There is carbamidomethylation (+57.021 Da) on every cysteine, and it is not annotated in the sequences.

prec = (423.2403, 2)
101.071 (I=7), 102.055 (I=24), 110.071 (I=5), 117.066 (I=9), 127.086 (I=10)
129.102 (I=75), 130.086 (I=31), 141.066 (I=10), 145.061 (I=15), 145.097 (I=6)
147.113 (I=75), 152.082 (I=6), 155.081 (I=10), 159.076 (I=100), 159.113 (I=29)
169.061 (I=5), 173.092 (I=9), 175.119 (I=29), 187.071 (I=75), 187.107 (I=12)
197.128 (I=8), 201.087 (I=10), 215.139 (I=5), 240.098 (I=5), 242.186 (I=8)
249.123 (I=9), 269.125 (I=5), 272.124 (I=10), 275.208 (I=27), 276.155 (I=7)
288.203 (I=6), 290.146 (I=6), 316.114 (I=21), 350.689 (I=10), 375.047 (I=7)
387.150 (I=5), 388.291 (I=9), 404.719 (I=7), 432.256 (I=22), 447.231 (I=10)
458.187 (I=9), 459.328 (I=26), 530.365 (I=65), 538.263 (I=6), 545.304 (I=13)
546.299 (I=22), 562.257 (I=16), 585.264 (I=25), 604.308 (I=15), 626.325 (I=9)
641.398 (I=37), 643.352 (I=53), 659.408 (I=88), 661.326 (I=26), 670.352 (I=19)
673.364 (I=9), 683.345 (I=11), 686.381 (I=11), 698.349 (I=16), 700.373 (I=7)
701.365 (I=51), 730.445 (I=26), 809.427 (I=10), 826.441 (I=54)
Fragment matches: [(102.06, "E immonium"), (129.10, "y1-18"), (130.09, "y1-17"), (147.11, "y1"), (159.08, "a2"), (169.06, "b2-18"), (173.09, "int(AE-28)"), (187.07, "b2"), (201.09, "int(AE)"), (242.19, "int(IK)"), (272.12, "int(AEA)"), (275.21, "y2"), (316.11, "b3"), (387.15, "b4"), (388.29, "y3"), (458.19, "b5"), (459.33, "y4"), (530.37, "y5"), (641.40, "y6-18"), (659.41, "y6"), (730.45, "y7")]
Possible sequences:
* DAEAAIKK (0.99)
Modifications: none
Precursor error: +0.7 ppm
Matched intensity: 54%
Measured neutral mass: 844.466 Da
Residues the ladder does not order: none

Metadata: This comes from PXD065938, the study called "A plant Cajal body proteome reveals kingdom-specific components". Species sampled: Nicotiana benthamiana. Sample details: material: leaf nuclear fractions and isolated Cajal bodies; extract: fluorescence-activated sorted nuclei and particles, crosslink reversed; method: label-free, Orbitrap Exploris 480, top20 HCD; pooled peak list. Proteins were cut into peptides with trypsin. The peak lists were processed by MaxQuant, which moves fragments of known charge to their 1+ m/z.